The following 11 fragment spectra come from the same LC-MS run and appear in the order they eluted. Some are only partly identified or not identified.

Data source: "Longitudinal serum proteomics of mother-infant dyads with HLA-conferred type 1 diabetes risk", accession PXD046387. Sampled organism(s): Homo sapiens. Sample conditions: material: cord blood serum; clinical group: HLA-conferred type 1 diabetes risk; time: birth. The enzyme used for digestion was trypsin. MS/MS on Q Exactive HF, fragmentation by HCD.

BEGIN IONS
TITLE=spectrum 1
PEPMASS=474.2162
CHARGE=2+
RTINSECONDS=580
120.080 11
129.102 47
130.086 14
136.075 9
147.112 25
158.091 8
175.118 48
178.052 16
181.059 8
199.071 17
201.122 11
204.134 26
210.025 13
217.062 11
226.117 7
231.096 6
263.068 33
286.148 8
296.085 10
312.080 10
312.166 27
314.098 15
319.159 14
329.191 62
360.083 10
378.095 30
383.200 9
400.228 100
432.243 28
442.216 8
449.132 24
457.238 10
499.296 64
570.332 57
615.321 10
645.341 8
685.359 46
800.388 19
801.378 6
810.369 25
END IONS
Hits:
  M[Oxidation]DDAVAPGR (confidence 99%)
PTMs: oxidation on M1; Molecular formula: C37H62N12O15S; Calculated monoisotopic mass: 946.4178 Da; Precursor error: +0.0 ppm; Taxon: Homo sapiens; Neutral mass: 946.418 Da; Residues whose order the peaks leave open: P7-G8
Fragment assignments: y4 = 400.228; y5 = 499.296; y3 = 329.191; y6 = 570.332; y1 = 175.118; y7 = 685.359; b2 = 263.068; b3 = 378.095; y3-NH3 = 312.166; b4 = 449.132; y8 = 800.388; b2-CH4SO = 199.071; b3-CH4SO = 314.098; b3-H2O = 360.083; y4-NH3 = 383.200; y1-NH3 = 158.091; p-CH4SO++ = 442.216; APG internal = 226.117

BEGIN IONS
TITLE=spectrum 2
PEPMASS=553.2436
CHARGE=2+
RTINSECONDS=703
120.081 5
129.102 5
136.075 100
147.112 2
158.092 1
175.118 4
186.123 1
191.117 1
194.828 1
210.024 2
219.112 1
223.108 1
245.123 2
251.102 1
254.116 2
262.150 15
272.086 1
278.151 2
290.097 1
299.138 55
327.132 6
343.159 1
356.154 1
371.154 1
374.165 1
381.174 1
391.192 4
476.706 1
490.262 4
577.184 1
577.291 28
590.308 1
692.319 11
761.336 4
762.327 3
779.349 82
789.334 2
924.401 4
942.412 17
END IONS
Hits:
  YYSDTNKTN (confidence 85%)
PTMs: none; Molecular formula: C47H68N12O19; Calculated monoisotopic mass: 1104.4724 Da; Precursor error: +0.3 ppm; Taxon: Homo sapiens; Neutral mass: 1104.473 Da; Residues whose order the peaks leave open: T5-N9
Fragment assignments: imm. Y = 136.075; y7 = 779.349; a2 = 299.138; y5 = 577.291; y8 = 942.412; y6 = 692.319; b2 = 327.132; y8-H2O = 924.401; y7-H2O = 761.336; y7-NH3 = 762.327; YS internal = 251.102; YS-CO internal = 223.108; y7-H2O++ = 381.174

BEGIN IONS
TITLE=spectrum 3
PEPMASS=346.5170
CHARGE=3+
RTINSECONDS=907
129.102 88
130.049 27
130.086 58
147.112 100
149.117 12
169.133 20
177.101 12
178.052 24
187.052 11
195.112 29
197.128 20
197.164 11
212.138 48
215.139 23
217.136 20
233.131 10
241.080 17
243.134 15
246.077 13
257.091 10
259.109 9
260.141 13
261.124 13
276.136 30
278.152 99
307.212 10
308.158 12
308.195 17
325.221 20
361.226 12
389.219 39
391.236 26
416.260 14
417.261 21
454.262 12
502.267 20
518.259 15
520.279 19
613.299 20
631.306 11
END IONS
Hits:
  KM[Oxidation]LEEIMK (confidence 99%)
PTMs: oxidation on M2; Molecular formula: C44H80N10O14S2; Calculated monoisotopic mass: 1036.5297 Da; Precursor error: -0.5 ppm; Taxon: Homo sapiens; Neutral mass: 1036.529 Da; Residues whose order the peaks leave open: K1-M2
Fragment assignments: y1 = 147.112; y2 = 278.152; y1-H2O = 129.102; y1-NH3 = 130.086; b2-CH4SO = 212.138; b3 = 389.219; b2 = 276.136; b3++ = 195.112; y3 = 391.236; LE-CO internal = 215.139; y4-H2O = 502.267; b3-CH4SO = 325.221; y4 = 520.279; b4 = 518.259; LE internal = 243.134; y2-NH3 = 261.124; y2-H2O = 260.141; a3 = 361.226; b4-CH4SO = 454.262; y5-H2O = 631.306; b2-NH3 = 259.109

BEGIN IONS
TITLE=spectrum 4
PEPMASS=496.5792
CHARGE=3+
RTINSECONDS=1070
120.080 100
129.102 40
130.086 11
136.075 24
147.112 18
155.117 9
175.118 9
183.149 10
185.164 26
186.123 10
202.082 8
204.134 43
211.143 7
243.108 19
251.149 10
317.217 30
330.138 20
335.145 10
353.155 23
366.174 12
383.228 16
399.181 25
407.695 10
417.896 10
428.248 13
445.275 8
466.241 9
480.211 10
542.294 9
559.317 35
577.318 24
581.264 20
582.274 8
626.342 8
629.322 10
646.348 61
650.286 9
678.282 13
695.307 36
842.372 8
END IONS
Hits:
  SQHLDNFSNQIGK (confidence 99%)
PTMs: none; Molecular formula: C63H98N20O22; Calculated monoisotopic mass: 1486.7165 Da; Precursor error: -0.5 ppm; Taxon: Homo sapiens; Neutral mass: 1486.716 Da; Residues whose order the peaks leave open: S1-H3
Fragment assignments: imm. F = 120.080; y6 = 646.348; y2 = 204.134; y1-H2O = 129.102; b6 = 695.307; y5 = 559.317; y3 = 317.217; b3 = 353.155; b5 = 581.264; SNQ internal = 330.138; NQ internal = 243.108; y1 = 147.112; b6-NH3 = 678.282; y4-NH3 = 428.248; HLD internal = 366.174; y1-NH3 = 130.086; b3-H2O = 335.145; y2-H2O = 186.123; y6-NH3 = 629.322; HL internal = 251.149; b4 = 466.241; y5-NH3 = 542.294; b7 = 842.372; SN internal = 202.082; y4 = 445.275

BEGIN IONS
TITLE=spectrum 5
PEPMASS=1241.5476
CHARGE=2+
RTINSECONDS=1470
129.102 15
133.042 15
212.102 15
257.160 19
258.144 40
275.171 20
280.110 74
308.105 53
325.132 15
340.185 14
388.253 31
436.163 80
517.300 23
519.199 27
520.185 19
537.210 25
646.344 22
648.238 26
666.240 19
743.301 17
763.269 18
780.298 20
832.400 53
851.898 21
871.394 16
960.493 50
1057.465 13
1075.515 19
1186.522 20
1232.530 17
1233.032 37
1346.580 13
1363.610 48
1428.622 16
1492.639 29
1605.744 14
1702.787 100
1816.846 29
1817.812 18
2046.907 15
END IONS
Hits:
  C[Carbamidomethyl]FQTENPLEC[Carbamidomethyl]QDKGEEELQK (confidence 99%)
PTMs: carbamidomethylation on C1 and carbamidomethylation on C10; Molecular formula: C102H160N28O40S2; Calculated monoisotopic mass: 2481.0788 Da; Precursor error: +0.7 ppm; Taxon: Homo sapiens; Neutral mass: 2481.081 Da; Residues whose order the peaks leave open: C1-F2, C10-Q11, G14-E15, Q19-K20
Fragment assignments: y14 = 1702.787; b3 = 436.163; a2 = 280.110; y7 = 832.400; b2 = 308.105; y8 = 960.493; y11 = 1363.610; y2-NH3 = 258.144; p-NH3++ = 1233.032; y3 = 388.253; y15 = 1816.846; y12 = 1492.639; b4-H2O = 519.199; b5-H2O = 648.238; b4 = 537.210; y4 = 517.300; y5 = 646.344; y14++ = 851.898; b6 = 780.298; y2 = 275.171; b4-NH3 = 520.185; y9 = 1075.515; y2-H2O = 257.160; b5 = 666.240; b6-NH3 = 763.269; p-H2O++ = 1232.530; PLEC[Carbamidomethyl]QD internal = 743.301; a1 = 133.042; y1-H2O = 129.102; NP internal = 212.102; y17 = 2046.907; PLE internal = 340.185; y13 = 1605.744; y11-NH3 = 1346.580

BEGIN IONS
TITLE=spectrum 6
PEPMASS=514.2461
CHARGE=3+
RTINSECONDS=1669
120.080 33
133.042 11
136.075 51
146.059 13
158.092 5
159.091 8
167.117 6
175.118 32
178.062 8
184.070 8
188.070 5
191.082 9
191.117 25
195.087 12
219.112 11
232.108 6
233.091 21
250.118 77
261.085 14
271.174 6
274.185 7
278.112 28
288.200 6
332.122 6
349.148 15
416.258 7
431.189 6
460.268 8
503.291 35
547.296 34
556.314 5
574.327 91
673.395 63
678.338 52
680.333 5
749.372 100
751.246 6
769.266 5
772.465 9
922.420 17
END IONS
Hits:
  AFTEC[Carbamidomethyl]C[Carbamidomethyl]VVASQLR (confidence 99%)
PTMs: carbamidomethylation on C5 and carbamidomethylation on C6; Molecular formula: C64H105N19O21S2; Calculated monoisotopic mass: 1539.7174 Da; Precursor error: -0.6 ppm; Taxon: Homo sapiens; Neutral mass: 1539.716 Da; Residues whose order the peaks leave open: A1-F2, T3-C6
Fragment assignments: y5 = 574.327; y6 = 673.395; y4 = 503.291; imm. F = 120.080; y1 = 175.118; a2 = 191.117; imm. C(cam) = 133.042; b2 = 219.112; y7 = 772.465; y3 = 416.258; y2-NH3 = 271.174; b6-H2O = 751.246; b4-H2O = 431.189; y2 = 288.200; b6 = 769.266; y5-H2O = 556.314; y1-NH3 = 158.092

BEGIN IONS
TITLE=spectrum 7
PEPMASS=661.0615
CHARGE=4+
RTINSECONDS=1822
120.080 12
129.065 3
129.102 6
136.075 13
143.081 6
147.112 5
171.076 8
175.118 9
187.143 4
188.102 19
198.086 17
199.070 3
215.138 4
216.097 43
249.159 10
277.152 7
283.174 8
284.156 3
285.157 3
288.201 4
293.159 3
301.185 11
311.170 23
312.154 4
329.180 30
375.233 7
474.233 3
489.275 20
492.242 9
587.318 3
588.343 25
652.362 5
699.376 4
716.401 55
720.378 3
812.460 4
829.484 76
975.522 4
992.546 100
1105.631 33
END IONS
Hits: none found
Neutral mass: 2640.217 Da

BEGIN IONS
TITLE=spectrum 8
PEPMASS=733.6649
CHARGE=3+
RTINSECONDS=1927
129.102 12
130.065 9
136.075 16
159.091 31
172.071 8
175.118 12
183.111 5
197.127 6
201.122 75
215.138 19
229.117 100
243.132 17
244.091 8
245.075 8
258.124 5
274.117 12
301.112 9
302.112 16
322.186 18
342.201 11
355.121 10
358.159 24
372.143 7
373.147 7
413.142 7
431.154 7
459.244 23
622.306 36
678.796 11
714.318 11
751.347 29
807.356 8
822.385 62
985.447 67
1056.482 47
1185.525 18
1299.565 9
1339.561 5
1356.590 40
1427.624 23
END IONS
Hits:
  VELEDWAGNEAYAEYHFR (confidence 99%)
PTMs: none; Molecular formula: C100H135N25O32; Calculated monoisotopic mass: 2197.9705 Da; Precursor error: +1.1 ppm; Taxon: Homo sapiens; Neutral mass: 2197.973 Da; Residues whose order the peaks leave open: V1-E2, E4-D5
Fragment assignments: b2 = 229.117; a2 = 201.122; y7 = 985.447; y6 = 822.385; y8 = 1056.482; y11 = 1356.590; y4 = 622.306; imm. W = 159.091; y5 = 751.347; LED internal = 358.159; y3 = 459.244; y12 = 1427.624; EL-CO internal = 215.138; y2 = 322.186; y9 = 1185.525; EL internal = 243.132; imm. Y = 136.075; DW internal = 302.112; y1 = 175.118; DW-CO internal = 274.117; b3 = 342.201; y11++ = 678.796; y12++ = 714.318; y10 = 1299.565; GNE internal = 301.112; y13++ = 807.356; GN internal = 172.071; NE internal = 244.091; ED internal = 245.075; EDW internal = 431.154; DWA internal = 373.147; EDW-H2O internal = 413.142; y11-NH3 = 1339.561; WA internal = 258.124

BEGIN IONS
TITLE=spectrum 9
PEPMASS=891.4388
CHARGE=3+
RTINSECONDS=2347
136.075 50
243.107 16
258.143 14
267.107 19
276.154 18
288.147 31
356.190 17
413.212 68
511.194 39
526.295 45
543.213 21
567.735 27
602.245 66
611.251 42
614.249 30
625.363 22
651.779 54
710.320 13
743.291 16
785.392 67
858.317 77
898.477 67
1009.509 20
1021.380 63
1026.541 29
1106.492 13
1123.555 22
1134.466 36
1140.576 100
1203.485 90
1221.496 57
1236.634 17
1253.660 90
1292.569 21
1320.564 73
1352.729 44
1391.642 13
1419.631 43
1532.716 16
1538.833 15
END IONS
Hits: none found
Neutral mass: 2671.295 Da

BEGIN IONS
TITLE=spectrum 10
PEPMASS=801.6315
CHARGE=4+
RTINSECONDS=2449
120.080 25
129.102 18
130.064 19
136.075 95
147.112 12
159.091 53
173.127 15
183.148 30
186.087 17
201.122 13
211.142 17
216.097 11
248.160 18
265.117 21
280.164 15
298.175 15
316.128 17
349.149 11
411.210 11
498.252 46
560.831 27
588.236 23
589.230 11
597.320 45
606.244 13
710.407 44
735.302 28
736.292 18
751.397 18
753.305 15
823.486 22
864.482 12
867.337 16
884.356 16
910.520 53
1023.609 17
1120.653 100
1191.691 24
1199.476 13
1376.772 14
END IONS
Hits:
  EYANQFMWEYSTNYGQAPLSLLVSYTK (confidence 99%)
PTMs: none; Molecular formula: C148H211N33O45S; Calculated monoisotopic mass: 3202.4958 Da; Precursor error: +0.4 ppm; Taxon: Homo sapiens; Neutral mass: 3202.497 Da; Residues whose order the peaks leave open: E1-Q5, F6-M7, W8-E9, Y10-Y14, G15-Q16, S24-Y25
Fragment assignments: y10 = 1120.653; imm. Y = 136.075; imm. W = 159.091; y8 = 910.520; y4 = 498.252; y5 = 597.320; y6 = 710.407; PL-CO internal = 183.148; b6-H2O = 735.302; y10++ = 560.831; imm. F = 120.080; y11 = 1191.691; b5-H2O = 588.236; y7 = 823.486; a2 = 265.117; y1-H2O = 129.102; y2 = 248.160; b6-NH3 = 736.292; y9 = 1023.609; AN internal = 186.087; WE internal = 316.128; PL internal = 211.142; b7 = 884.356; b7-NH3 = 867.337; PLS internal = 298.175; PLS-H2O internal = 280.164; LS-CO internal = 173.127; y13 = 1376.772; LS internal = 201.122; b9 = 1199.476; b5 = 606.244; y1 = 147.112; TN internal = 216.097; YAN internal = 349.149

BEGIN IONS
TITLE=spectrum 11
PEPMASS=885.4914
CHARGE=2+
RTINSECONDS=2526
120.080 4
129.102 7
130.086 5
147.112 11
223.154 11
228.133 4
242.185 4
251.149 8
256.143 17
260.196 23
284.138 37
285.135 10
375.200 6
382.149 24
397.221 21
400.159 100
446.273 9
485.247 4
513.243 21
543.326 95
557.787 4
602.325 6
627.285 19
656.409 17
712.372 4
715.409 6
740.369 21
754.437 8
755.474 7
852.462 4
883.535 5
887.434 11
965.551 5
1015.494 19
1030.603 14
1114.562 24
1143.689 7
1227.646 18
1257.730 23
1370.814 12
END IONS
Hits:
  DFHINLFQVLPWLK (confidence 99%)
PTMs: none; Molecular formula: C88H128N20O19; Calculated monoisotopic mass: 1768.9665 Da; Precursor error: +1.0 ppm; Taxon: Homo sapiens; Neutral mass: 1768.968 Da; Residues whose order the peaks leave open: D1-F2
Fragment assignments: b3 = 400.159; y4 = 543.326; PW internal = 284.138; b9 = 1114.562; b3-H2O = 382.149; y10 = 1257.730; y2 = 260.196; b4 = 513.243; b6 = 740.369; LPW internal = 397.221; b5 = 627.285; b8 = 1015.494; b10 = 1227.646; PW-CO internal = 256.143; y5 = 656.409; y8 = 1030.603; y11 = 1370.814; HI-CO internal = 223.154; b7 = 887.434; y1 = 147.112; FH internal = 285.135; y3 = 446.273; y12++ = 754.437; HI internal = 251.149; y1-H2O = 129.102; y6 = 755.474; y9 = 1143.689; NLF internal = 375.200; y1-NH3 = 130.086; y7 = 883.535; a6 = 712.372; b9++ = 557.787; IN internal = 228.133; a4 = 485.247; y2-H2O = 242.185; imm. F = 120.080